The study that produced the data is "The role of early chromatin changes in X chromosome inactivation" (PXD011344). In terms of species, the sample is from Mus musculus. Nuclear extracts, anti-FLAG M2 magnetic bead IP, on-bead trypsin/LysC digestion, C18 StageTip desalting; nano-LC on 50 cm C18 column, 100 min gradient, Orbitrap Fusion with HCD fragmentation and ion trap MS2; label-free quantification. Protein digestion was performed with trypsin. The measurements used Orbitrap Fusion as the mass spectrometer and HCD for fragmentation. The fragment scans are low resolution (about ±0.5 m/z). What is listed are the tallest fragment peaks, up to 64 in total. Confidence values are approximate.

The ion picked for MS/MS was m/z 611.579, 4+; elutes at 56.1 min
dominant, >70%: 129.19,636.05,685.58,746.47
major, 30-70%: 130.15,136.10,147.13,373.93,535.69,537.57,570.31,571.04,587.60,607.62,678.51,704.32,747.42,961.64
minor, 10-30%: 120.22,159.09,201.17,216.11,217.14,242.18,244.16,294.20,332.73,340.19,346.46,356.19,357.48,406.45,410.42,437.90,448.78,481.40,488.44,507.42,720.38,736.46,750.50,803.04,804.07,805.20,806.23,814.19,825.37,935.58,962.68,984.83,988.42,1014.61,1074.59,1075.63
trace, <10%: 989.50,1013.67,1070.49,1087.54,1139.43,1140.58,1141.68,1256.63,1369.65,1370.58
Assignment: GDLIRHFGENMVISKPQNLFK
Conf.: secure
Molecular formula: C110H175N31O30S; Monoisotopic mass: 2442.2842 Da; Bonds covered: 11 of 20; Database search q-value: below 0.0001; Protein: Myb-binding protein 1A (Mybbp1a, Q7TPV4); Protein's organism: Mus musculus; Observed mass: 2442.287 Da; Stretches of unproven order: G1-L3, I4-F7, E9-N10, P16-L19
Fragment ions: y1 (147.13), y2 (294.20), y6 (746.47), y6++ (373.93), y7++ (437.90), y8 (961.64), y8++ (481.40), y9 (1074.59), y10++ (587.60), y14++ (803.04), y14+++ (535.69), y18+++ (720.38), b8++ (448.78), b10 (1139.43), b10++ (570.31), b11++ (636.05), b12 (1369.65), b12++ (685.58), b19++ (1075.63), y1-H2O (129.19), Imm-F (120.22), y6 isotope (747.42), y8 isotope (962.68), b12 isotope (1370.58)